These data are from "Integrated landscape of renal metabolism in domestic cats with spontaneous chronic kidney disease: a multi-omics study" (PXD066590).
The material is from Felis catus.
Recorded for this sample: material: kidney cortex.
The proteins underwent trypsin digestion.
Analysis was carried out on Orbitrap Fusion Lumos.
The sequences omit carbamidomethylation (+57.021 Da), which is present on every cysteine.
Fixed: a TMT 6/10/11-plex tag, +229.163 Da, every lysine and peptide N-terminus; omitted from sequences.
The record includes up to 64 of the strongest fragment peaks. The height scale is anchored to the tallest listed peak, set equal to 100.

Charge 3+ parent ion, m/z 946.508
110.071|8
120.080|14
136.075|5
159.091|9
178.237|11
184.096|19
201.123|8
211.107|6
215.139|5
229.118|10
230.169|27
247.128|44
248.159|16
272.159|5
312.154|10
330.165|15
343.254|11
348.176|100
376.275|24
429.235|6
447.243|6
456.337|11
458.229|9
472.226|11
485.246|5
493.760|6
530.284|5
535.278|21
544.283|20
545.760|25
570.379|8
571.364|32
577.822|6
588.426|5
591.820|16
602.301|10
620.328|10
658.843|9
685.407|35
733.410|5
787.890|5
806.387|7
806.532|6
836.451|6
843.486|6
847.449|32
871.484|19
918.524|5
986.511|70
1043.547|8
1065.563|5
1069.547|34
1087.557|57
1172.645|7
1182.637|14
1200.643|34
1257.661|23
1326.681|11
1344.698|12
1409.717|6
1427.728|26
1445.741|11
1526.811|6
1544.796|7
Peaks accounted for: y(1) = 376.28, y(3) = 588.43, y(5) = 806.53, b(5) = 806.39, b(6) 2+ = 472.23, b(7) 2+ = 545.76, b(8) 2+ = 602.30, b(9) 2+ = 658.84, b(11) 2+ = 787.89, imm(H) = 110.07, imm(F) = 120.08, intact tag = 230.17
First choice: EFN(deam)GQHFILEEAITGDFALVK
Match confidence: 0.70
Other possibilities: EFNGQ(deam)HFILEEAITGDFALVK [0.25]
Positional isomers that this scan does not fully resolve.
Taxon: Felis catus